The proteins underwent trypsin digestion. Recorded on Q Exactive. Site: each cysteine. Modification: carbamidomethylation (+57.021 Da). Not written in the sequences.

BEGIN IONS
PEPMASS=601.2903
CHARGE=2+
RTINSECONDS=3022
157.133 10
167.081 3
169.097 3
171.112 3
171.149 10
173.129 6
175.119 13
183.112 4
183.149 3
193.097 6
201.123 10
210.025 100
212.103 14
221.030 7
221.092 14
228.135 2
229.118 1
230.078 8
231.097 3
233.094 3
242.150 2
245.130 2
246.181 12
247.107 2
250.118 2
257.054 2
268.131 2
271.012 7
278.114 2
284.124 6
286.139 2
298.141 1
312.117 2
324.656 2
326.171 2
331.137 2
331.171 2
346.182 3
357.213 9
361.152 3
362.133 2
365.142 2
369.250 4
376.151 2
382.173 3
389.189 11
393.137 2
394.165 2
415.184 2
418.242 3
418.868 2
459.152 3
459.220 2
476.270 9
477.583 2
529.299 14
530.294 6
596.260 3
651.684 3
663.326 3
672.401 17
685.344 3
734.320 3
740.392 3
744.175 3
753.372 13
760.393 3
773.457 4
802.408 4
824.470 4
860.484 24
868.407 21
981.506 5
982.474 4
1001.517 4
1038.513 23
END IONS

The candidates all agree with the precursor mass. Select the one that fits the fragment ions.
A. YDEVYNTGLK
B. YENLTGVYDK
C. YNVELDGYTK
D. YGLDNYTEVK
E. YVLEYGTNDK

Result: D, YGLDNYTEVK.

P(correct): 0.99
What each peak is:
  193.097 a(2)+
  221.092 b(2)+
  246.181 y(2)+
  286.139 internal-GLD
  357.213 y(3)-H2O+
  476.270 y(4)+
  753.372 y(6)+
  868.407 y(7)+
  981.506 y(8)+
  1038.513 y(9)+